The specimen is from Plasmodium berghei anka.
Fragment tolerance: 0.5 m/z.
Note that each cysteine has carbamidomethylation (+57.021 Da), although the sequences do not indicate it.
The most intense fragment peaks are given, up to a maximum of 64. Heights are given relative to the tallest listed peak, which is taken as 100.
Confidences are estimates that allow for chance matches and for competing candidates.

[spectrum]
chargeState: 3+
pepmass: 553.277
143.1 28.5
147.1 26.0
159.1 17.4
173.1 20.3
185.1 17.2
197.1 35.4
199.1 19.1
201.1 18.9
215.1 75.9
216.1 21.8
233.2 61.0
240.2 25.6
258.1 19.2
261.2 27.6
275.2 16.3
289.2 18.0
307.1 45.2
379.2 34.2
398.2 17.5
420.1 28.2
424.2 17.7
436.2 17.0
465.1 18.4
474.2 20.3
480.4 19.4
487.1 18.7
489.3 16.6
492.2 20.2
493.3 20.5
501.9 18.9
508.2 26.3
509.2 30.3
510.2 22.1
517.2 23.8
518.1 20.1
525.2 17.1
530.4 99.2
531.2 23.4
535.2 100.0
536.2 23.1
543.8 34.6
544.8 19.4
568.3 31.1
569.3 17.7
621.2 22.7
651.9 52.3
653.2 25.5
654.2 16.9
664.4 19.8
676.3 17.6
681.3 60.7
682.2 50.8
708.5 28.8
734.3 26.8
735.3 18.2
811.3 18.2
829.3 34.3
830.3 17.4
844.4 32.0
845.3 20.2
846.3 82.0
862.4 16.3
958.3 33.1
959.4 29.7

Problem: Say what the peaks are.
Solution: 147.1 (y1 +K); 307.1 (y2 +C); 420.1 (y3 +I); 535.2 (y4 +D); 682.2 (y5 +F); 829.3 (y6 +F); 958.3 (y7 +E); 543.8 (y8^2 +K); 651.9 (y10^2 +SE); 708.5 (y11^2 +L); 676.3 (b11^2); 517.2 (y4-18); 215.1 (a2); 811.3 (b7-18 or y6-18); 536.2 (y4 isotope); 830.3 (y6 isotope)

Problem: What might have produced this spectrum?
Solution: {"EILSEKEFFDICK": "firm"}

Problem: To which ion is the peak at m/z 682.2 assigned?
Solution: At m/z 682.2: y5, corresponding to the last 5 residues (FDICK), charge 1+.

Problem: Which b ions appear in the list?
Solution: b11.